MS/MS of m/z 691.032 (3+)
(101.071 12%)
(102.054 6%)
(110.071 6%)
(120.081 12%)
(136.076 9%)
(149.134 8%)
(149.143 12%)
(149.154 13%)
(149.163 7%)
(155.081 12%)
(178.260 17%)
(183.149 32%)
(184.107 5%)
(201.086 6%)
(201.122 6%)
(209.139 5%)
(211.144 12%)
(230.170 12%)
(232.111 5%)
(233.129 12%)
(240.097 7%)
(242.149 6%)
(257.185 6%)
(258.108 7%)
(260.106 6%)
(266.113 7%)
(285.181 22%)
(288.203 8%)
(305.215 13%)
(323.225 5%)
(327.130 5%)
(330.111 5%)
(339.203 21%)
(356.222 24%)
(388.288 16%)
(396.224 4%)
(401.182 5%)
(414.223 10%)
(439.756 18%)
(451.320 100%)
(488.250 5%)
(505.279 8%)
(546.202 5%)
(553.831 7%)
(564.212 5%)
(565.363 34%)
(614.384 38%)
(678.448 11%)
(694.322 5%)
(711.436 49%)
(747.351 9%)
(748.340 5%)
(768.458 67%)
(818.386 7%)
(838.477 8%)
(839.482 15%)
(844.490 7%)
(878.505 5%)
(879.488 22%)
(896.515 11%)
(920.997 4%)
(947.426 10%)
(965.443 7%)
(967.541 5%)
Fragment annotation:
y1+ +K(tmtpro) 451.320
y2+ +Y 614.384
y3+ +P 711.436
y3++ 356.222
y4+ +G 768.458
y5+ +Q 896.515
y7++ +PI 553.831
b2+ +QM 260.106
b6+ 694.322
b9+ +AAE 965.443
y5-NH3+ 879.488
b3-NH3+ 330.111
b5-NH3+ 564.212
b7-H2O+ 747.351
b7-NH3+ 748.340
b8-H2O+ 818.386
b9-H2O+ 947.426
a1+ 101.071
a2+ 232.111
int(GP) 155.081
int(PI-CO) 183.149
int(AE) 201.086
int(SL) 201.122
int(PI) 211.144
int(IQ) 242.149
int(PIQ) 339.203
int(PIQG) 396.224
imm E 102.054
imm F 120.081
imm Y 136.076
intact tag 305.215
Peptide candidates:
#1 QMSFSLAAEPIQGPYK(tmtpro) (prob. 99%)
Modified residues: a TMTpro tag on K16
Calculated mass: 2070.0781 Da
Share of listed intensity explained: 63%
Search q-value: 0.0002
Residues the ladder does not order: Q1-M2, S3-L6, A7-E9, P10-I11

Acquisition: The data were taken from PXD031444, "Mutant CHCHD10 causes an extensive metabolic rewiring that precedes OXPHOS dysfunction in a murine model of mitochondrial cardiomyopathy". The sample was obtained from Mus musculus. Proteolytic enzyme: trypsin. How were the spectra acquired? On Orbitrap Fusion Lumos, using HCD.